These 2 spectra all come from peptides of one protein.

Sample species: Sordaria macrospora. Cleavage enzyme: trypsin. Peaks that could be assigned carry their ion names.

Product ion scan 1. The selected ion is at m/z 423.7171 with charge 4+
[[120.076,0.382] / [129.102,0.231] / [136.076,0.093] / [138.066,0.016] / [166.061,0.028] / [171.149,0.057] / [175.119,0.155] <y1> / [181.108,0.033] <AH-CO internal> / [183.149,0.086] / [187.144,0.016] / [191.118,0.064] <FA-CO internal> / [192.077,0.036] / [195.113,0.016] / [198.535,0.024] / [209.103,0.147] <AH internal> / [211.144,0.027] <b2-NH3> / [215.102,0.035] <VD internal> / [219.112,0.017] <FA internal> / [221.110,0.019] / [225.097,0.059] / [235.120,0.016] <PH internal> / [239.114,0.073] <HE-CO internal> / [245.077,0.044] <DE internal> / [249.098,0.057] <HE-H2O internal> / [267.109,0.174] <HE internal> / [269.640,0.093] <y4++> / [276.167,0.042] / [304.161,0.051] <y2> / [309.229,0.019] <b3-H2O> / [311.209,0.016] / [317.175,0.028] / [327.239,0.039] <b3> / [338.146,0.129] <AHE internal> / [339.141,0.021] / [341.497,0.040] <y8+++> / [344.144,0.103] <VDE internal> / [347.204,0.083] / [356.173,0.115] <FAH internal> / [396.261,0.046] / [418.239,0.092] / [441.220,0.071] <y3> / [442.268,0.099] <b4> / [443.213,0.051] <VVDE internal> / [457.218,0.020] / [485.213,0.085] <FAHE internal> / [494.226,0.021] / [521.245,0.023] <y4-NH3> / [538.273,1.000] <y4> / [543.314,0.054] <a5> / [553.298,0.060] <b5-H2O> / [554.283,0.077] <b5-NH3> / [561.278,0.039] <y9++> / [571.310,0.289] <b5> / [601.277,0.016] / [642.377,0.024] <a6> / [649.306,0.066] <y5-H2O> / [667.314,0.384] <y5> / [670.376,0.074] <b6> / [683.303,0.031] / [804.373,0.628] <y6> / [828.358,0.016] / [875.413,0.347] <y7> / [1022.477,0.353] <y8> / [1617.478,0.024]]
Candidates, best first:
- KVVDEVFAHEPHER (very high)
Likely co-fragmented peptide: SHNVYWKEEVAATR/4 at m/z 423.21, with 225.097 b2 | 276.167 y2 | 339.141 b3 | 347.204 y3 | 418.239 y4 | 601.277 b5

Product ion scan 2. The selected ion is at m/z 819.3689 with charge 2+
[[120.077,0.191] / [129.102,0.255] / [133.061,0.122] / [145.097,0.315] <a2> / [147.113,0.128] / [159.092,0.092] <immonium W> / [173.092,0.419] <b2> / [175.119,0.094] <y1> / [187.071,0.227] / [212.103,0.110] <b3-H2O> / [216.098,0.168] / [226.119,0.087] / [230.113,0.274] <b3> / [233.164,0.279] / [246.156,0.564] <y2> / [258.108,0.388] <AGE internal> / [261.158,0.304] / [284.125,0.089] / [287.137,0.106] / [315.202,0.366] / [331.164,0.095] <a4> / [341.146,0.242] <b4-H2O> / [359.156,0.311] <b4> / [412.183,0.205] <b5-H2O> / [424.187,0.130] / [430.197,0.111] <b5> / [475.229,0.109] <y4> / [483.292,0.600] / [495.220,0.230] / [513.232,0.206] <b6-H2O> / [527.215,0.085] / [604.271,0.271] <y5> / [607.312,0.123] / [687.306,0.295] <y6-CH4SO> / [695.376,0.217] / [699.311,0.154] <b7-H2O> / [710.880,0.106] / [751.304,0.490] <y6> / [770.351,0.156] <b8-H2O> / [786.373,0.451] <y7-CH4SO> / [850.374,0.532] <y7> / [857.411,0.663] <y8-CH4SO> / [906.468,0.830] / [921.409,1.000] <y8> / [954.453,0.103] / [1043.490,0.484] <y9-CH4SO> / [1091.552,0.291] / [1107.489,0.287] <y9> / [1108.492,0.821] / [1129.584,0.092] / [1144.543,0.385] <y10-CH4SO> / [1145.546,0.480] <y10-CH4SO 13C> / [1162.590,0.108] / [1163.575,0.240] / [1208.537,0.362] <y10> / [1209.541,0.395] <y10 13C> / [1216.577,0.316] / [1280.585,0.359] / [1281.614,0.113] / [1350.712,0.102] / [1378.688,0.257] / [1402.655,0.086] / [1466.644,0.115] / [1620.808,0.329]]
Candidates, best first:
- TAGEATWAVM[Oxidation]ENDAR (very high)
Likely co-fragmented peptide: FLSQAGQPNPDPAPAK/2 at m/z 819.42, with 147.113 y1 | 261.158 b2 | 315.202 y3 | 483.292 y5 | 695.376 y7 | 906.468 y9 | 1091.552 y11 | 1162.590 y12

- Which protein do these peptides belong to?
  FAD-binding FR-type domain-containing protein (SMACR_03719, A0A8S9A0X8).

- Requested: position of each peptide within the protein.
  TAGEATWAVMENDAR (464-478), KVVDEVFAHEPHER (560-573).

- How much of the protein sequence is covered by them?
  Coverage = 29/611 residues = 5%.